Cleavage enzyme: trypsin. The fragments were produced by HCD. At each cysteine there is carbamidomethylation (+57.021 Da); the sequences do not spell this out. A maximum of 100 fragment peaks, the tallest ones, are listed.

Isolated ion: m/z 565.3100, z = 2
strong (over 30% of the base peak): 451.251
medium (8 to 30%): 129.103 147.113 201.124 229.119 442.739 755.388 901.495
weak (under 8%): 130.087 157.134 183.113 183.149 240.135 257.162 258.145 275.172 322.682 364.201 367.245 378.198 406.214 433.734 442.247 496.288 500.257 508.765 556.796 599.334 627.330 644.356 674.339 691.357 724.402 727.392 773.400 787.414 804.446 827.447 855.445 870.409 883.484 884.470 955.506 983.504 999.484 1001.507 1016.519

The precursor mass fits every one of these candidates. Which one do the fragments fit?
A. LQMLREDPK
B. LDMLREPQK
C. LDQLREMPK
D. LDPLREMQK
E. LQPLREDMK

Option D: LDPLREMQK. Matching the b and y ions to the spectrum gives 4 for A, 9 for B, 7 for C, 13 for D and 4 for E.

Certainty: almost certain
Peak assignments:
| m/z | ion |
|---|---|
| 129.103 | y1-H2O |
| 130.087 | y1-NH3 |
| 147.113 | y1 |
| 201.124 | a2 |
| 229.119 | b2 |
| 257.162 | y2-H2O |
| 258.145 | y2-NH3 |
| 275.172 | y2 |
| 367.245 | PLR internal |
| 406.214 | y3 |
| 442.247 | y7-H2O++ |
| 442.739 | y7-NH3++ |
| 451.251 | y7++ |
| 496.288 | PLRE internal |
| 508.765 | y8++ |
| 556.796 | parent-NH3++ |
| 627.330 | PLREM internal |
| 691.357 | y5 |
| 724.402 | b6 |
| 755.388 | PLREMQ internal |
| 787.414 | y6-NH3 |
| 804.446 | y6 |
| 827.447 | a7 |
| 855.445 | b7 |
| 883.484 | y7-H2O |
| 884.470 | y7-NH3 |
| 901.495 | y7 |
| 955.506 | a8 |
| 983.504 | b8 |
| 1016.519 | y8 |